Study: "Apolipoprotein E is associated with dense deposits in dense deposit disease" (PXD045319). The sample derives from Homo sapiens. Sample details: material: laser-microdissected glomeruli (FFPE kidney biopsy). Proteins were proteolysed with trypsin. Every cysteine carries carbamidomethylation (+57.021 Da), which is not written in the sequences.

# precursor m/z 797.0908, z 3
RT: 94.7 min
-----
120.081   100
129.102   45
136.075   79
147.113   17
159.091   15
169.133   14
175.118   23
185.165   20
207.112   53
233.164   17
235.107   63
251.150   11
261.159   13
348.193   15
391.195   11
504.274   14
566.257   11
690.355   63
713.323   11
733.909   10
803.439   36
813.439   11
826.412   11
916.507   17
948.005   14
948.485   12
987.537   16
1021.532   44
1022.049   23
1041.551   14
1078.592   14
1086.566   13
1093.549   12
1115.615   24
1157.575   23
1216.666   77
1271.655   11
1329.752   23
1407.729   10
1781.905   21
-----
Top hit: AYIFIDEAHITQALIWLSQ[Deamidated]R
Estimated confidence: secure, 98%
Not ruled out: -
PTMs: deamidation on Q19
Intensity explained: 70%
Bond coverage: 13 of 19
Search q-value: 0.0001
Protein match: Alpha-2-macroglobulin (A2M, P01023)
Protein positions: 1054-1073
Measured neutral mass: 2388.251 Da
Residues whose order the peaks leave open: A1-Y2, D6-A8, Q12-L14, S18-Q19
Fragment annotation: 120.081 = imm F | 136.075 = imm Y | 159.091 = imm W | 175.118 = y1 | 207.112 = a2 | 233.164 = internal IF-CO | 235.107 = b2 | 251.150 = internal HI | 261.159 = internal IF | 348.193 = b3 | 391.195 = y3 | 504.274 = y4 | 690.355 = y5 | 733.909 = y12^2 | 803.439 = y6 | 948.005 = y16^2 | 1021.532 = y17^2 | 1115.615 = y9 | 1216.666 = y10 | 1329.752 = y11 | 1781.905 = y15